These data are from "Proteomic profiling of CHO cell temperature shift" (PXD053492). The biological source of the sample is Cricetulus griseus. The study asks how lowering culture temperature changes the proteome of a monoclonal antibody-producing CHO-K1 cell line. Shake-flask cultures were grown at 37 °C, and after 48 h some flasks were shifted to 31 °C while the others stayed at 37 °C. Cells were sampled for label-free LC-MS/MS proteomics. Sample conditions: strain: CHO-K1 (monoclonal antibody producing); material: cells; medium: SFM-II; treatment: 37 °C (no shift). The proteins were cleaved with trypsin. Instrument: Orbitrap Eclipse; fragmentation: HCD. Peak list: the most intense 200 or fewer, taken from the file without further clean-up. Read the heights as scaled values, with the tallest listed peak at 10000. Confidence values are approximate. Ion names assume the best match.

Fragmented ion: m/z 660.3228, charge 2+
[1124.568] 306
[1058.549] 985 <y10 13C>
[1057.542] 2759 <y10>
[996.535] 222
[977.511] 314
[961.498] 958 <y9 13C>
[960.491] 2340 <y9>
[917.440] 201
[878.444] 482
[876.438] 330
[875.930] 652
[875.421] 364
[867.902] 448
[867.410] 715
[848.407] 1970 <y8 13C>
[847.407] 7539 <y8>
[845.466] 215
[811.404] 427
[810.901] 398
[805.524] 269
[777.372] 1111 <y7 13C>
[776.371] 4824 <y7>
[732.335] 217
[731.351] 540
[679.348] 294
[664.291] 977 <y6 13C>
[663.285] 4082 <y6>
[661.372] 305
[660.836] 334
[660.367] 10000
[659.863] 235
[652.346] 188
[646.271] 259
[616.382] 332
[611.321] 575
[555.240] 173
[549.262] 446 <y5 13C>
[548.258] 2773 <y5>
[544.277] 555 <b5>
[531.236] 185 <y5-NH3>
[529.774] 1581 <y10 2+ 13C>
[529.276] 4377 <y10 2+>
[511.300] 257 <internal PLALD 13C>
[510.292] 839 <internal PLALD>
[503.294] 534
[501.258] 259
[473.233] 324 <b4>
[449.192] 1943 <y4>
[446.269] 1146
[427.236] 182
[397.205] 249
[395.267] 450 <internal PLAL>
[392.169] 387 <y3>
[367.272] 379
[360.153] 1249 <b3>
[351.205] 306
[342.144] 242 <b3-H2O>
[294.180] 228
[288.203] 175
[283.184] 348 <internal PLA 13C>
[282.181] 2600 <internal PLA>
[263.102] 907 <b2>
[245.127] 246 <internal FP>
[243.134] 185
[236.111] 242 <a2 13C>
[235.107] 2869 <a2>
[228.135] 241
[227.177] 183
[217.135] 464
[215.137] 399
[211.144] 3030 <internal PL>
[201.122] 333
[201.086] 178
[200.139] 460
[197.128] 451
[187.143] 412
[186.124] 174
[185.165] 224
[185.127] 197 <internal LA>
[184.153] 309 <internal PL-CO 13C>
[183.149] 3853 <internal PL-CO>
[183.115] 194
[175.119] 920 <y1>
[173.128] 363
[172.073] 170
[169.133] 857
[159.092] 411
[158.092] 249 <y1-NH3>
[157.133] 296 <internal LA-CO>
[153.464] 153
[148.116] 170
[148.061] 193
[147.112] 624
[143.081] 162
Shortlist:
- DFPLALDVGC(cam)GR | very strong
Modifications: carbamidomethylation on C10
Calculated monoisotopic mass: 1318.6340 Da
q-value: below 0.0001
Source protein: Arginine-hydroxylase NDUFAF5, mitochondrial (Ndufaf5, G3HX55)
Measured neutral mass: 1318.631 Da
Residues whose order the peaks leave open: D1-F2, C10-G11